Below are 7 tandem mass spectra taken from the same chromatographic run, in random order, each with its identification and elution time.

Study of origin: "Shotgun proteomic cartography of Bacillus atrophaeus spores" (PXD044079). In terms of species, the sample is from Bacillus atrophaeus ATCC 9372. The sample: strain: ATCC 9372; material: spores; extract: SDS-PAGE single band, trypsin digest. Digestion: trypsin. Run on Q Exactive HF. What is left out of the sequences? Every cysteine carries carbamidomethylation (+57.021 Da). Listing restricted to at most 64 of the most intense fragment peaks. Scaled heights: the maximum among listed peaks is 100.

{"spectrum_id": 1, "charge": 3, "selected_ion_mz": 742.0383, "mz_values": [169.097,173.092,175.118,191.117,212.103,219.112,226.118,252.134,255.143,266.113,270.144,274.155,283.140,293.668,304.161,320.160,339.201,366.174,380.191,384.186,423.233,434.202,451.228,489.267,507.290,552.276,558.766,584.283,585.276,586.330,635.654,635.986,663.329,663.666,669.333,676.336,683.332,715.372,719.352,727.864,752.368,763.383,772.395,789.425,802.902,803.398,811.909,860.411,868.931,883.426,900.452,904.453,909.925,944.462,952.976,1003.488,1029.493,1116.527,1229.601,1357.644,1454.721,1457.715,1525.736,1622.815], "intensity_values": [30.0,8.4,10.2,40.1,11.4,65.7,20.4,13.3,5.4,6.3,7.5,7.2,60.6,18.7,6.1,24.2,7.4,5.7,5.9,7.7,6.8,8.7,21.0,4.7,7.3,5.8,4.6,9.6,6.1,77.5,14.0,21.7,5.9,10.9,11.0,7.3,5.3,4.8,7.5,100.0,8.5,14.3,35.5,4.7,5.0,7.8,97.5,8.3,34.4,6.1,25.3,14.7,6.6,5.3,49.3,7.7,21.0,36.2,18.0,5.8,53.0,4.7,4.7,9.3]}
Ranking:
1) FATPANPAPQLSEQGEPGKER, 99%
Matched peaks: 169.097: internal PA, 173.092: internal AT, 175.118: y1, 191.117: a2, 212.103: internal NP, 219.112: b2, 226.118: internal PQ, 252.134: internal ATP-H2O, 270.144: internal ATP, 283.140: internal PAN, 293.668: y5^2, 304.161: y2, 320.160: b3, 339.201: internal PQL, 380.191: internal PANP, 384.186: internal TPAN, 451.228: internal PANPA, 507.290: internal PAPQL, 558.766: y10^2, 584.283: b6-H2O, 586.330: y5, 635.654: y18^3, 635.986: y18^3 13C, 669.333: y19^3, 683.332: internal PQLSEQ, 715.372: y6, 719.352: y13-NH3^2, 727.864: y13^2, 752.368: b8-H2O, 763.383: y14^2, 772.395: y7, 802.902: y15-H2O^2, 803.398: y15-NH3^2, 811.909: y15^2, 860.411: y16-NH3^2, 868.931: y16^2, 883.426: y8-NH3, 900.452: y8, 904.453: y17^2, 944.462: y18-NH3^2, 952.976: y18^2, 1029.493: y9, 1116.527: y10, 1229.601: y11, 1454.721: y13, 1622.815: y15
Retention time: 61.0 min

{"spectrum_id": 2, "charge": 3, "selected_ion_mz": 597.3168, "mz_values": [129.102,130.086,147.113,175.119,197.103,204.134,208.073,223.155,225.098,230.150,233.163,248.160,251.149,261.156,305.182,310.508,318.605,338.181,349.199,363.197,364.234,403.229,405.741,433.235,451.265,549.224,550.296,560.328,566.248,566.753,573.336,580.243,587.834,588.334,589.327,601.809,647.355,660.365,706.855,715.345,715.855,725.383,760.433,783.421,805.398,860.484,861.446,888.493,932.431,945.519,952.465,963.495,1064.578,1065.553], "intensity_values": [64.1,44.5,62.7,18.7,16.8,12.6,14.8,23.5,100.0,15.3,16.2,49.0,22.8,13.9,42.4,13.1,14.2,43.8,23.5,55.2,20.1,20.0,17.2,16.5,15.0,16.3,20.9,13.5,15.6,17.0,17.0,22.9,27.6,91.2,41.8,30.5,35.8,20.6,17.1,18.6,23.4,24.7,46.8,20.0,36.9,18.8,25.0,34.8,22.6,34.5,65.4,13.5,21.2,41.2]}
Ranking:
1) SHLLHHIFNTNDITK, 99%
Matched peaks: 129.102: y1-H2O, 130.086: y1-NH3, 147.113: y1, 197.103: a2, 223.155: internal HL-CO, 225.098: b2, 230.150: y2-H2O, 248.160: y2, 251.149: internal HL, 338.181: b3, 363.197: b6^2, 364.234: internal HLL, 451.265: b4, 550.296: b9^2, 601.809: y10^2, 715.345: b12^2, 725.383: b6, 783.421: y13^2, 805.398: y7, 952.465: y8, 1065.553: y9
Further peaks fit a co-eluting peptide: RLETFLQGTK, charge 2, m/z 596.84; its peaks: 305.182: y3, 760.433: b6, 888.493: b7, 945.519: b8
Retention time: 53.4 min

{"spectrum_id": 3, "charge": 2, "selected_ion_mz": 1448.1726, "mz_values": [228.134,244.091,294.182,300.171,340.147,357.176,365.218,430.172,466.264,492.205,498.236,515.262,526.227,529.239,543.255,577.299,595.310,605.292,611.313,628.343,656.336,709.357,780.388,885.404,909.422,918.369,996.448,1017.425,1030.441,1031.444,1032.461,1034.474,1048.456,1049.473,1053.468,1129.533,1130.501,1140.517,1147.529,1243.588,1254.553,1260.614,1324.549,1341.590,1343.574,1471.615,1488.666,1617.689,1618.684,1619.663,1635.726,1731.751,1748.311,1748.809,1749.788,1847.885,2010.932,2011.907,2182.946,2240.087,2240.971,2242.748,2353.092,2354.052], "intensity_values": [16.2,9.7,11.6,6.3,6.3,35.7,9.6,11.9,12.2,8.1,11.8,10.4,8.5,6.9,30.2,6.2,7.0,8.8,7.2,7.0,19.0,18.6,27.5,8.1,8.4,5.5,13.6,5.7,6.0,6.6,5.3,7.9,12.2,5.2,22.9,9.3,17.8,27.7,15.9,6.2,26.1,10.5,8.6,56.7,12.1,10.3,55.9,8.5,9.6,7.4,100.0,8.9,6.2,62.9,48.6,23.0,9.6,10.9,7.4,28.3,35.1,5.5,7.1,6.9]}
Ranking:
1) LNEWLGGDYVIFFSNSGSEANETAFK, 99%
Matched peaks: 228.134: b2, 244.091: internal NE, 294.182: y2, 300.171: internal WL, 340.147: b3-NH3, 357.176: b3, 365.218: y3, 430.172: internal NEW, 466.264: y4, 515.262: a4, 526.227: b4-NH3, 543.255: b4, 577.299: y5-H2O, 595.310: y5, 628.343: a5, 656.336: b5, 709.357: y6, 780.388: y7, 885.404: b8, 909.422: y8, 996.448: y9, 1031.444: b9-NH3, 1048.456: b9, 1053.468: y10, 1129.533: b10-H2O, 1130.501: b10-NH3, 1140.517: y11, 1147.529: b10, 1243.588: b11-NH3, 1254.553: y12, 1260.614: b11, 1324.549: y13-NH3, 1341.590: y13, 1471.615: y14-NH3, 1488.666: y14, 1617.689: y15-H2O, 1618.684: y15-NH3, 1635.726: y15, 1748.809: y16, 1847.885: y17, 2010.932: y18, 2353.092: y22
Retention time: 118.8 min

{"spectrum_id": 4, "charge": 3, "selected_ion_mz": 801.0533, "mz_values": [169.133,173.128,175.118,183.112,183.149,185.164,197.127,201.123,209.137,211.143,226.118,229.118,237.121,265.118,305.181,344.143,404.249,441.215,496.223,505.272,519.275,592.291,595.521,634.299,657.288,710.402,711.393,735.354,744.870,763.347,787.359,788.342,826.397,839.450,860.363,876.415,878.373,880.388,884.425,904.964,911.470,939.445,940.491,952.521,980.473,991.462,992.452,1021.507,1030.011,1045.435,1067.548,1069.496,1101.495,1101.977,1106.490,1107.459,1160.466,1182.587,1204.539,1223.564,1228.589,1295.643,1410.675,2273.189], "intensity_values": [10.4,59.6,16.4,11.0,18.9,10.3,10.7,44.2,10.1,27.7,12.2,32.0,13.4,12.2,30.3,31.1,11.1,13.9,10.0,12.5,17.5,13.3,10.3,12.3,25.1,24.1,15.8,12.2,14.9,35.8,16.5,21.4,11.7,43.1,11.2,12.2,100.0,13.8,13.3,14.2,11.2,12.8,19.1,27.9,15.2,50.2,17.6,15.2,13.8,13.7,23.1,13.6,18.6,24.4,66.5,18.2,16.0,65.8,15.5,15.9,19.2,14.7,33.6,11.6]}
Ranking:
1) KPLEEIELDDLDLDEDDVSAK, 99%
Matched peaks: 183.149: internal PL-CO, 201.123: y2-NH3, 211.143: internal PL, 229.118: internal LD, 305.181: y3, 344.143: internal LDD, 404.249: y4, 496.223: y9^2, 519.275: y5, 634.299: y6, 710.402: b6, 763.347: y7, 839.450: b7, 860.363: y8-H2O, 878.373: y8, 884.425: b15^2, 952.521: b8, 991.462: y9, 1067.548: b9, 1106.490: y10, 1182.587: b10, 1410.675: b12
Retention time: 106.2 min

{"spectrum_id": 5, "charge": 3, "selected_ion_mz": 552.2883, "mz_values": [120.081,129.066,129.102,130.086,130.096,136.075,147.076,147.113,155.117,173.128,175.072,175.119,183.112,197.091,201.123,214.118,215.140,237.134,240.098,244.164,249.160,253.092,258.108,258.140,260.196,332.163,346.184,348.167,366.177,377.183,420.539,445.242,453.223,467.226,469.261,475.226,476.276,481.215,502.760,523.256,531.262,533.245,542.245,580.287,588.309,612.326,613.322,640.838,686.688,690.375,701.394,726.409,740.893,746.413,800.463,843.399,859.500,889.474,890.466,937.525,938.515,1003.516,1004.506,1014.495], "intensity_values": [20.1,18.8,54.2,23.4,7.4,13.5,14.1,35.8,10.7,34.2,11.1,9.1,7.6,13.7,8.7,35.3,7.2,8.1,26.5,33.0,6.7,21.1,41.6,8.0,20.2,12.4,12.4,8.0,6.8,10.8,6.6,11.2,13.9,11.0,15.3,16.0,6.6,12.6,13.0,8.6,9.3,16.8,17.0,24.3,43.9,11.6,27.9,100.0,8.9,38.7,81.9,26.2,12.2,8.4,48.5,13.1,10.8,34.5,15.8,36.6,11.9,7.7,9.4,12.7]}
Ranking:
1) SSTVGASQHVIIENGR, 99%
Matched peaks: 147.076: a2, 175.072: b2, 175.119: y1, 258.108: b3-H2O, 346.184: y3, 469.261: y8^2, 475.226: y4, 588.309: y5, 612.326: y11^2, 640.838: y12^2, 690.375: y13^2, 701.394: y6, 740.893: y14^2, 800.463: y7, 937.525: y8
Retention time: 39.6 min

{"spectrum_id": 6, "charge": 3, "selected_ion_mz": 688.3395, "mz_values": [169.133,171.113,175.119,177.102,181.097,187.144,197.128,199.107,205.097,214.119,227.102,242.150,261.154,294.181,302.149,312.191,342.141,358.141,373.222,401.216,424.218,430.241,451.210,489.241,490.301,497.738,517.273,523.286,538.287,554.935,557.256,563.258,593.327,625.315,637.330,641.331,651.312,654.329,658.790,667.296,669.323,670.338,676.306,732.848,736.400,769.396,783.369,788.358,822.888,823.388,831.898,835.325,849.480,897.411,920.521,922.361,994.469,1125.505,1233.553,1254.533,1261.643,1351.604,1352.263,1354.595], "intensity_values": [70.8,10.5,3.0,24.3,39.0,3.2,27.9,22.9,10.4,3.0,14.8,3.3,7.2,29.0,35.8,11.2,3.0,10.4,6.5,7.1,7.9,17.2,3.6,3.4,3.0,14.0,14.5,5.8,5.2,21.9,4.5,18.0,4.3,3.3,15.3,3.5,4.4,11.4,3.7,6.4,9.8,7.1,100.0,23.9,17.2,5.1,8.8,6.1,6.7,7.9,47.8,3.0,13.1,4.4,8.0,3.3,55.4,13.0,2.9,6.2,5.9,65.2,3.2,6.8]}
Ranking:
1) GFPVPTLPEMPNEHSPGTR, 99%
Matched peaks: 169.133: internal PV-CO, 171.113: internal PT-CO, 175.119: y1, 177.102: a2, 181.097: internal PT-H2O, 197.128: internal PV, 199.107: internal PT, 205.097: b2, 227.102: internal PE, 294.181: internal PVP, 302.149: b3, 312.191: internal PTL, 358.141: internal PEM, 373.222: a4, 401.216: b4, 430.241: y4, 497.738: y9^2, 517.273: y5, 538.287: internal PTLPE, 563.258: y10^2, 654.329: y6, 667.296: y12-H2O^2, 669.323: internal PTLPEM, 676.306: y12^2, 732.848: y13^2, 783.369: y7, 822.888: y15-H2O^2, 823.388: y15-NH3^2, 831.898: y15^2, 897.411: y8, 994.469: y9, 1125.505: y10, 1351.604: y12
Retention time: 95.5 min

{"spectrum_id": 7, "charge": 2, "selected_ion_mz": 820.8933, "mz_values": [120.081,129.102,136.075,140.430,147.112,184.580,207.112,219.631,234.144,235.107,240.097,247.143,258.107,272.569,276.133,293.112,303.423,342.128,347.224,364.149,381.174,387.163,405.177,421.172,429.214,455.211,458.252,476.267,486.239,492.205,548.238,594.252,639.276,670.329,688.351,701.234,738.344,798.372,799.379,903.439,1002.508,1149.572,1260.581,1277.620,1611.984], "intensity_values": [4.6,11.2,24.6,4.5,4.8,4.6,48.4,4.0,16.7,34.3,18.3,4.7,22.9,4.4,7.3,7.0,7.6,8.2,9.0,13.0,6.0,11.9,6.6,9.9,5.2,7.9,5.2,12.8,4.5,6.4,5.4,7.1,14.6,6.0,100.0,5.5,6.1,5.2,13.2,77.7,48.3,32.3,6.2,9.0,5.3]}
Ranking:
1) AYEQFVSQPDELSK, 99%
Matched peaks: 120.081: imm F, 129.102: y1-H2O, 136.075: imm Y, 147.112: y1, 207.112: a2, 234.144: y2, 235.107: b2, 240.097: internal EQ-H2O, 247.143: internal FV, 258.107: internal EQ, 276.133: internal QF, 293.112: internal YE, 342.128: internal PDE, 347.224: y3, 364.149: b3, 387.163: internal EQF-H2O, 405.177: internal EQF, 421.172: internal YEQ, 455.211: internal PDEL, 458.252: y4-H2O, 476.267: y4, 492.205: b4, 639.276: b5, 670.329: y6-H2O, 688.351: y6, 738.344: b6, 799.379: y7-NH3, 903.439: y8, 1002.508: y9, 1149.572: y10, 1277.620: y11
Retention time: 75.4 min